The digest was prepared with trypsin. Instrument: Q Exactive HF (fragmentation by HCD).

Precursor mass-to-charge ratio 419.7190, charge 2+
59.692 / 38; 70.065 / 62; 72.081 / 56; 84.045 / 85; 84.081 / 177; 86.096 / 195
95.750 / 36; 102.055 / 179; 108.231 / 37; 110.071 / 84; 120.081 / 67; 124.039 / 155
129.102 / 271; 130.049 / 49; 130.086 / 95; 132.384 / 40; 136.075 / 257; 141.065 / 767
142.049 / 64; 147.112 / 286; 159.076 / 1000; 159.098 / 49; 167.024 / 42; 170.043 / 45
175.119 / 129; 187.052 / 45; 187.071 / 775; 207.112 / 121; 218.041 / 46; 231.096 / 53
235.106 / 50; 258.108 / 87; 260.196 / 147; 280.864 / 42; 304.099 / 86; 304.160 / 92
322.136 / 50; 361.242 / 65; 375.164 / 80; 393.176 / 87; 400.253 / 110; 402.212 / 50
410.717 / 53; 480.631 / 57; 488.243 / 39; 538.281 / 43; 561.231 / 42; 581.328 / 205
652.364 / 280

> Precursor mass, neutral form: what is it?
837.423 Da, obtained as 2 × (m/z − 1.00728).

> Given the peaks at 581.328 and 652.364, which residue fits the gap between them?
The residue mass of alanine (A) is 71.037, which matches the gap of 71.036.

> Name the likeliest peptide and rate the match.
GEAYGTLK [98%]

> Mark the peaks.
imm. E-H2O = 84.045; imm. K-NH3 = 84.081; imm. L/I = 86.096; imm. E = 102.055; y1-H2O = 129.102; y1-NH3 = 130.086; imm. Y = 136.075; y1 = 147.112; a2 = 159.076; b2 = 187.071; AY-CO internal = 207.112; AY internal = 235.106; b3 = 258.108; y2 = 260.196; YGT internal = 322.136; y3 = 361.242; AYGT internal = 393.176; y4-H2O = 400.253; precursor-H2O 2+ = 410.717; b6-H2O = 561.231; y5 = 581.328; y6 = 652.364

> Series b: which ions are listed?
b2 and b3.

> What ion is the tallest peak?
m/z 159.076: a2, the first 2 residues (GE), charge 1+, minus CO.